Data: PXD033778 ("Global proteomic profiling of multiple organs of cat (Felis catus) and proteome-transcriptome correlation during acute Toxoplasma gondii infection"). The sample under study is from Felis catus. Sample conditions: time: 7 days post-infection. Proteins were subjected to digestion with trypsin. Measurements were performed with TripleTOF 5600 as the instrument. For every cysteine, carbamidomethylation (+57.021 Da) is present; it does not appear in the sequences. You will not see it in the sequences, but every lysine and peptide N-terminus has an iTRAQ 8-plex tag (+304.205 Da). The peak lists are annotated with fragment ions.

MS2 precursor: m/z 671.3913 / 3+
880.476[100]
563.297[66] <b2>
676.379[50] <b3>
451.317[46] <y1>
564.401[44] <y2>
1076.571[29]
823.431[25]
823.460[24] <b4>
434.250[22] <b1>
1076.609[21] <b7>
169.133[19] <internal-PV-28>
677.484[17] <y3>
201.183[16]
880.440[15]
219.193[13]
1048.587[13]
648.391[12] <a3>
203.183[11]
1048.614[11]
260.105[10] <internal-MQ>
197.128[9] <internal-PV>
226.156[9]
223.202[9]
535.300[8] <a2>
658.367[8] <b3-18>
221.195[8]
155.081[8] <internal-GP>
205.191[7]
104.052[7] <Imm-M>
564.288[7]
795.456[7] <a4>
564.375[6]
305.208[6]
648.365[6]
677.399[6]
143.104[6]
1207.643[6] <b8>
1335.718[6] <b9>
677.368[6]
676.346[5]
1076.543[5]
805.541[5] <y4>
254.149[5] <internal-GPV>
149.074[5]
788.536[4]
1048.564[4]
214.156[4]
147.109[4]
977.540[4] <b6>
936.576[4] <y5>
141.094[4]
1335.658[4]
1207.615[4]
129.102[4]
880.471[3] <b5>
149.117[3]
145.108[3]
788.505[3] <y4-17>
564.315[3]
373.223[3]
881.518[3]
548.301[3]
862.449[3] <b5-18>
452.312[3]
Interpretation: EEIFGPVMQILK
Reliability: 99%
Lower-ranked matches: -
PTMs: only the fixed ones; Precursor mass error: -5.8 ppm; Backbone bonds with an ion: 11 of 11; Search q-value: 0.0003; Protein match: Aldehyde dehydrogenase domain-containing protein (ALDH2, A0ABI8ADG5); Residues: 415-426; Neutral mass: 2011.152 Da